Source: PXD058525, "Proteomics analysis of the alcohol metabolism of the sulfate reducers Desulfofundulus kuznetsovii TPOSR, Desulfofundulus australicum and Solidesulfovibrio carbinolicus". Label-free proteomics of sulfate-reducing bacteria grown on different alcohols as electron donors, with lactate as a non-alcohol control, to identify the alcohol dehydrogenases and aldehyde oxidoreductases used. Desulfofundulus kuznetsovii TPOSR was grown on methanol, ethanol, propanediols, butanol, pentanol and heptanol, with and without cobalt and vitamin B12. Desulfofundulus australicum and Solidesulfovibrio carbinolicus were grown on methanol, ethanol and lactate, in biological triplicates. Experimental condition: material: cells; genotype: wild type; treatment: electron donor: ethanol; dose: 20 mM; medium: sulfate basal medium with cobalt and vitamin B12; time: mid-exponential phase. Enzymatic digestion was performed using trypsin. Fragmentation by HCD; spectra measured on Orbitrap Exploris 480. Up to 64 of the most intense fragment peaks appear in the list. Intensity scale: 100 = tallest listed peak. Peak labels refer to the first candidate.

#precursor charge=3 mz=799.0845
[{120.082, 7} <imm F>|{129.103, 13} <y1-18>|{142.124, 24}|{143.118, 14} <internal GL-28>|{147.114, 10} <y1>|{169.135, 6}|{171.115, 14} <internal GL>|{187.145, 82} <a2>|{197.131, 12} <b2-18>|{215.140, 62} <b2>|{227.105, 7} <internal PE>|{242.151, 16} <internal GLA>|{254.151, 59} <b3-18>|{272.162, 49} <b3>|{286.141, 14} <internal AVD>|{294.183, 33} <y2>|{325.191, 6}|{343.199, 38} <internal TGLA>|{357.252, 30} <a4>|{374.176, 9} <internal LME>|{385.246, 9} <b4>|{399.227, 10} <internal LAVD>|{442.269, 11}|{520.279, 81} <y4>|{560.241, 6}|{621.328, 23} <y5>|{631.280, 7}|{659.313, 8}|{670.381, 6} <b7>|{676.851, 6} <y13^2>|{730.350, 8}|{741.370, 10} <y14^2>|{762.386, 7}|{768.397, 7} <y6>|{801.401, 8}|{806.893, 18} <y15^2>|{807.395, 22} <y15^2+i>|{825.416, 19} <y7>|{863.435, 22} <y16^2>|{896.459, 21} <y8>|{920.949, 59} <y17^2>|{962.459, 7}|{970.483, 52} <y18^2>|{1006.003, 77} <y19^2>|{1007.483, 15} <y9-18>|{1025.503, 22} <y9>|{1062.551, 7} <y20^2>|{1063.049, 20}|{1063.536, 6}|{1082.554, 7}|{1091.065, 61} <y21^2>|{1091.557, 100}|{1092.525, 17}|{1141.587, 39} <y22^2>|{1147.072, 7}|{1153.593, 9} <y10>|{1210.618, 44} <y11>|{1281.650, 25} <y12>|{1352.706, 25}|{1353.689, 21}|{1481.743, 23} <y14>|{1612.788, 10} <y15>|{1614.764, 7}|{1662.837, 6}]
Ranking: {"ITGLAVDLMEAAGKEAGFTPEFK": "99%"}
Error: +7.3 ppm
Matched intensity: 79%
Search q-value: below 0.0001
Measured neutral mass: 2394.232 Da